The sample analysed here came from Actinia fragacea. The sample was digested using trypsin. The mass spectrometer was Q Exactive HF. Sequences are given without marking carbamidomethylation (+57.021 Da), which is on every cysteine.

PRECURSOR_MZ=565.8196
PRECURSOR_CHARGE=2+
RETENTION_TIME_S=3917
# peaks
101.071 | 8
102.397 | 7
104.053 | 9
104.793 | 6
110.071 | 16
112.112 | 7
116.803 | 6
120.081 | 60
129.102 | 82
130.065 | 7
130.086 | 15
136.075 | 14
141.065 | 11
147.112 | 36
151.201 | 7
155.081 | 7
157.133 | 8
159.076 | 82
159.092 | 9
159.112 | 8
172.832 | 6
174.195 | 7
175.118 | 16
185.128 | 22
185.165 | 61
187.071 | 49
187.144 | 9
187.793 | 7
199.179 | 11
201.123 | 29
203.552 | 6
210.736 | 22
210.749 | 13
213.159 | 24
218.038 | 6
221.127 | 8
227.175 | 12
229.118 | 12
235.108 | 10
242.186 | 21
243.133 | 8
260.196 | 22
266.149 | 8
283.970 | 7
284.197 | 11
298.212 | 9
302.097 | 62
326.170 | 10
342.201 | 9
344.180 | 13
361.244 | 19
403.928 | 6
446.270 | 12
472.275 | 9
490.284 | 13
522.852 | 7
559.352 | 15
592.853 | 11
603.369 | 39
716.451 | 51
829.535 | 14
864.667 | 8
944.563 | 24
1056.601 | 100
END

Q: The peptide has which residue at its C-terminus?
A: The residue is lysine (K).

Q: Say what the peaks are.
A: y1 +K (147.112), y2 +L (260.196), y3 +T (361.244), y4 +E (490.284), y5 +L (603.369), y6 +L (716.451), y7 +L (829.535), y8 +D (944.563), b2 +DA (187.071), b3 +D (302.097), y1-H2O (129.102), y1-NH3 (130.086), y2-H2O (242.186), y4-H2O (472.275), a2 (159.076), internal LET-H2O (326.170), internal DLL (342.201), internal LET (344.180)

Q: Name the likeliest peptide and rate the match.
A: DADLLLETLK - 99%

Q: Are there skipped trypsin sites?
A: The peptide contains none.

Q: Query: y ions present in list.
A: y1, y2, y3, y4, y5, y6, y7 and y8.

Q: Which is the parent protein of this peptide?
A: NADH dehydrogenase [ubiquinone] flavoprotein 2, mitochondrial-like (LOC116296620, A0A6P8HZ06, Actinia tenebrosa), residues 154 to 163.

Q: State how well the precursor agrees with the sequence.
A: m/z (calc) = 565.8188; error = +1.4 ppm.